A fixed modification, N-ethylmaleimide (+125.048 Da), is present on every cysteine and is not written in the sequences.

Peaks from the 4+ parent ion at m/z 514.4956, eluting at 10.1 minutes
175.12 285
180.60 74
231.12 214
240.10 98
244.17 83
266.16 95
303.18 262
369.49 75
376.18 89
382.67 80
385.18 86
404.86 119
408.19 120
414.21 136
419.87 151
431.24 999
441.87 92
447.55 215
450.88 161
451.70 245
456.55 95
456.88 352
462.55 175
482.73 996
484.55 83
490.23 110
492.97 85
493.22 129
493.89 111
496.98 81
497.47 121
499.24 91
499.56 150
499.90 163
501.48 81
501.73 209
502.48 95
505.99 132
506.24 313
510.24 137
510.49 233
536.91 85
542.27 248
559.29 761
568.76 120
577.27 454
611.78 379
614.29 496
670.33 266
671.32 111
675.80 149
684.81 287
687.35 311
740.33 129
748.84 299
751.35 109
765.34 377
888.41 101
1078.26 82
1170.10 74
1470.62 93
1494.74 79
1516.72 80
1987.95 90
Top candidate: NDRLDHHHQSQQQQQR
Posterior probability: 0.99
PTMs: none
Molecular formula: C81H127N35O29
Theoretical neutral mass: 2053.9539 Da
Error: -0.3 ppm
Cleavages seen: 9 of 15
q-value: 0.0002
Protein: Simjang, isoform E (simj, M9PF79)
Protein positions: 695-710
Taxon: Drosophila melanogaster
Explained peaks: 175.12 y1, 303.18 y2, 431.24 y3, 559.29 y4, 687.35 y5, 614.29 b5, 751.35 b6, 376.18 b6^2, 888.41 b7, 577.27 b9^2, 385.18 b9^3, 684.81 b11^2, 456.88 b11^3, 748.84 b12^2, 499.56 b12^3, 414.21 y3-NH3, 542.27 y4-NH3, 670.33 y5-NH3, 568.76 b9-NH3^2, 611.78 b10-H2O^2, 675.80 b11-H2O^2, 740.33 b12-NH3^2, 510.24 precursor-NH3^4, 499.90 b12^3+i, 510.49 precursor-NH3^4+i

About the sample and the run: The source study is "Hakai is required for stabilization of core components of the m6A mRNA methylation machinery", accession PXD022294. The biological material was derived from Drosophila melanogaster. Experimental condition: strain: S2R+; material: cells; genotype: control knockdown (lacZ dsRNA). Cleavage enzyme: trypsin. Spectra from Q Exactive Plus, fragmentation method HCD.